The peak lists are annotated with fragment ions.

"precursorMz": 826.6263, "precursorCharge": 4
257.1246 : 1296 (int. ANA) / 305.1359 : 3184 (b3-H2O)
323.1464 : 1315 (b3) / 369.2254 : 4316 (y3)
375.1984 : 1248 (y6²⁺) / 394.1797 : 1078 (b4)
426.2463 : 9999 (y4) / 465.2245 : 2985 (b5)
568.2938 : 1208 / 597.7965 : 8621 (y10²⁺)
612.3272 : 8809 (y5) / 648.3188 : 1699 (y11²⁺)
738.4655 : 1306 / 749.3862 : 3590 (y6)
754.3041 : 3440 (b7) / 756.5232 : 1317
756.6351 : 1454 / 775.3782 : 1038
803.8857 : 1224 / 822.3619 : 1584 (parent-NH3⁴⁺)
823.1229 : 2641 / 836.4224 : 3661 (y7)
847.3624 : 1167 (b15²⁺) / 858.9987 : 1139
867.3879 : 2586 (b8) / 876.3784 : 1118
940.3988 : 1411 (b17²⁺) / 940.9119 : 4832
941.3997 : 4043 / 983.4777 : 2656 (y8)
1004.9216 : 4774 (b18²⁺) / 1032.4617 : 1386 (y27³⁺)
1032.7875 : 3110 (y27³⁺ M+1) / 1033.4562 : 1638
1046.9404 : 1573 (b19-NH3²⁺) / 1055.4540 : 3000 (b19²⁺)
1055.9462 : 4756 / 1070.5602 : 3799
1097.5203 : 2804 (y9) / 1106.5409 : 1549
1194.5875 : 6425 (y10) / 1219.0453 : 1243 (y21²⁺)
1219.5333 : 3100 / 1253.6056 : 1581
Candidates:
  HANAAC[+57.0215]ELPEREEGEGEETPNFSHWGPPR (0.99)
Modified residues: carbamidomethylation on C6; Chemical formula: C140H203N43O49S; Monoisotopic mass: 3302.4436 Da; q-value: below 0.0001; Source protein: InaD-like protein (Patj, Q63ZW7); Location: 1045-1073; Species: Mus musculus; Precursor neutral mass: 3302.476 Da; Order taken from the database: H1-A2, C6-E7, P9-E15, G16-E17, P27-R29

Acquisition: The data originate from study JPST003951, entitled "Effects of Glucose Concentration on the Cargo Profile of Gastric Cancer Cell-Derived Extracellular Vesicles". The sample derives from Mus musculus. The protease here was trypsin. MS used: Q Exactive.